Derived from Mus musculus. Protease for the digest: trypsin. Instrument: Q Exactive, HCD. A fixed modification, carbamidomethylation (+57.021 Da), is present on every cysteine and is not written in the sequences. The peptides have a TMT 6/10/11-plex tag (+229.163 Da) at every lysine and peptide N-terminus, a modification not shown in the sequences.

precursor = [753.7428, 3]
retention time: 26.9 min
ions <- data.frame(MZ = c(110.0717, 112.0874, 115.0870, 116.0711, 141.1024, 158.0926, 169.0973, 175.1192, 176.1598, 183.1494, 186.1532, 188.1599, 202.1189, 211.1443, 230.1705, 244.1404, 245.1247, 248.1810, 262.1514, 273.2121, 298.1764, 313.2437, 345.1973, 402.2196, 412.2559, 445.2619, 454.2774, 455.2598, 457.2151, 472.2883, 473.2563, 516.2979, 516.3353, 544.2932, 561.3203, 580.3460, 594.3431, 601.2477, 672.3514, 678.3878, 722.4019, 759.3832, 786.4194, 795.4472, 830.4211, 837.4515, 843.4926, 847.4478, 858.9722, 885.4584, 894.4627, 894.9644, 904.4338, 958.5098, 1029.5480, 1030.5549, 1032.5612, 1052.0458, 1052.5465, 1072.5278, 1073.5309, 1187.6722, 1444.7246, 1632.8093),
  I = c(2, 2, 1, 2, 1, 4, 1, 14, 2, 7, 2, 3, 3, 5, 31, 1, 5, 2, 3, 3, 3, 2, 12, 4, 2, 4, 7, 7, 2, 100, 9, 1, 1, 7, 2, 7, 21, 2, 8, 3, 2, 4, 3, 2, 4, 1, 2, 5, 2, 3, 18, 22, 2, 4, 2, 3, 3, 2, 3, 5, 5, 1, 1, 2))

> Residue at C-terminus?
That is arginine (R).

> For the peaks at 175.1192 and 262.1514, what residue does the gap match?
Spacing 87.0322 -> serine (S), residue mass 87.0320.

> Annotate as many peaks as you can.
112.0874,R-NH3 immonium
141.1024,internal PA-CO
158.0926,y1-NH3
169.0973,internal PA
175.1192,y1
183.1494,internal PL-CO
211.1443,internal PL
230.1705,cleaved tag
244.1404,y2-H2O
245.1247,y2-NH3
262.1514,y2
298.1764,internal PLS
345.1973,b1
402.2196,b2
445.2619,a3
454.2774,y4-H2O
455.2598,y4-NH3
472.2883,y4
473.2563,b3
516.2979,a4
516.3353,internal SAK
544.2932,b4
594.3431,b8²⁺
601.2477,internal PASETD
672.3514,b5
678.3878,b10²⁺
759.3832,b6
786.4194,b12²⁺
830.4211,b7
885.4584,b14-H2O²⁺
894.4627,b14²⁺
894.9644,b14²⁺ isotope
904.4338,y8
1072.5278,y10
1073.5309,y10 isotope
1187.6722,b8

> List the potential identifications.
DGAAQSAKPASETDPLSR
ID confidence: 0.99